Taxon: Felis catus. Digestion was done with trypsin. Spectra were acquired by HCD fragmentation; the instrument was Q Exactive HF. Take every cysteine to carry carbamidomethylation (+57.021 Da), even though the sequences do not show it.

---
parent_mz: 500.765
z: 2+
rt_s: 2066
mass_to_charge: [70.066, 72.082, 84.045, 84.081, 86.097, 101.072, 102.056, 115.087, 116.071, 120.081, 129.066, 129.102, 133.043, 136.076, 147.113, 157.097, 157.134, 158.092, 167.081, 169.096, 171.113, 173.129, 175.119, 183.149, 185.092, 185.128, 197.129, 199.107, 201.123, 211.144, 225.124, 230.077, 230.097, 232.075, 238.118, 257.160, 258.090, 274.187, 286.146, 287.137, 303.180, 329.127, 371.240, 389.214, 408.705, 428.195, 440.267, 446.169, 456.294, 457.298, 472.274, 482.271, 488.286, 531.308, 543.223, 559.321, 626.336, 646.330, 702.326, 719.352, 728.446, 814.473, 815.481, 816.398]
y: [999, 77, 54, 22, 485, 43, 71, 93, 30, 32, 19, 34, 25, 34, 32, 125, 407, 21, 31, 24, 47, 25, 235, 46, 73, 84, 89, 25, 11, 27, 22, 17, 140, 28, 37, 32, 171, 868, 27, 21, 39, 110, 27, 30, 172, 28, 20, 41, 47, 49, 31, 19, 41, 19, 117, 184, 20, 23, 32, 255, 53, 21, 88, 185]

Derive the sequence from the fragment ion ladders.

Precursor: m/z 500.765; charge: 2+; neutral mass: 999.515 Da.

y fragments, read from the C-terminus, starting with one water and one proton (19.018):
y1 175.119: +156.101 = R
y2 274.187: +99.068 = V
y3 389.214: +115.027 = D
y4 488.286: +99.072 = V
y5 559.321: +71.035 = A
y6 719.352: +160.031 = C(+57.02)
y7 816.398: +97.046 = P
Gap from the last y ion to MH+: 184.12 = possibly A + L/I (order not shown)

From these steps alone: [184.12 Da]PCAVDVR.

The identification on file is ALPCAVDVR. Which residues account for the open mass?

- AL: calculated 184.121, observed 184.12
Peptide mass: 999.517 Da (calculated).

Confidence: 99%
Fragment assignments:
70.066 P immonium
72.082 V immonium
86.097 L/I immonium
133.043 C(cam) immonium
157.134 a2
158.092 y1-NH3
171.113 int AV
175.119 y1
183.149 int LP-CO
185.128 b2
211.144 int LP
230.097 int PC-CO
232.075 int CA
257.160 y2-NH3
258.090 int PC
274.187 y2
329.127 int PCA
389.214 y3
408.705 y7^2+
428.195 int PCAV
446.169 int CAVD
488.286 y4
543.223 int PCAVD
559.321 y5
702.326 y6-NH3
719.352 y6
816.398 y7